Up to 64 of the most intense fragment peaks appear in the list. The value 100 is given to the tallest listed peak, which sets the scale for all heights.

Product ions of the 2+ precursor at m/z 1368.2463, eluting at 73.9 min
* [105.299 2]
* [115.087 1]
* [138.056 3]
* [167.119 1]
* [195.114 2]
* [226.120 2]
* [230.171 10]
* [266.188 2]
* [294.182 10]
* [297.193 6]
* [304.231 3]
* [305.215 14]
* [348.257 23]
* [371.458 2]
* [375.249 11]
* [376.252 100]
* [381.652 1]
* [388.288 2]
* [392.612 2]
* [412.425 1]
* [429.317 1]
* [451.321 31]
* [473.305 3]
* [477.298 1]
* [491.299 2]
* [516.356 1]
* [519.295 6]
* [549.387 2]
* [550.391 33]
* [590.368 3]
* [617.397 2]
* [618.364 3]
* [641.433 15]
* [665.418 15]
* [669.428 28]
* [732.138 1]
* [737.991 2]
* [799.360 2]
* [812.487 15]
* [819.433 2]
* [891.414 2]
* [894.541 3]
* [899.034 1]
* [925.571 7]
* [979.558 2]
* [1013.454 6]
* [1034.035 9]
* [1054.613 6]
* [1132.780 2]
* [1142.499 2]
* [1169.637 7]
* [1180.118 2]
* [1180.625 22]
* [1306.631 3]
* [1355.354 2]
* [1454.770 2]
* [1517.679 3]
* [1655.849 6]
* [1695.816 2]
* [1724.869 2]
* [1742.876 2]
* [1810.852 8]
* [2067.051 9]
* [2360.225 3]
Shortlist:
1) [+304.2071]-APPVPGAVSGGSGEVDELFDVK[+304.2071], probability 99%
Chemical formula: C110[13C]14H197N25[15N]4O39; Error: +3.9 ppm; Share of listed intensity explained: 79%; Cleavages seen: 14 of 21; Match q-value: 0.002; Protein match: Coatomer subunit epsilon (Cope, O89079); Protein positions: 2-23; Protein's organism: Mus musculus; Measured neutral mass: 2734.478 Da; Residues whose order the peaks leave open: P3-V4, P5-A7, G10-S12, G13-V15
Fragment assignments: 376.25 (b1); 550.39 (y2); 451.32 (y1); 669.43 (b4); 348.26 (a1); 1180.63 (y21²⁺); 665.42 (y3); 812.49 (y4); 641.43 (a4); 305.22 (intact tag); 294.18 (PPV internal); 2067.05 (y18); 1034.04 (y18²⁺); 1169.64 (y7); 925.57 (y5); 519.30 (PPVPGA internal); 1054.61 (y6); 1655.85 (y13); 2360.23 (y21); 473.31 (b2); 894.54 (b7); 226.12 (PGA internal); 1454.77 (y10); 195.11 (PP internal); 1724.87 (y14-H2O); 1742.88 (y14); 167.12 (PP-CO internal)

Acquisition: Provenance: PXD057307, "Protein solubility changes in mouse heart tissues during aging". This sample is of Mus musculus origin. Sample conditions: material: heart tissue; fraction: 31. Protein cleavage by trypsin. Acquisition details: instrument Q Exactive HF, fragmentation HCD.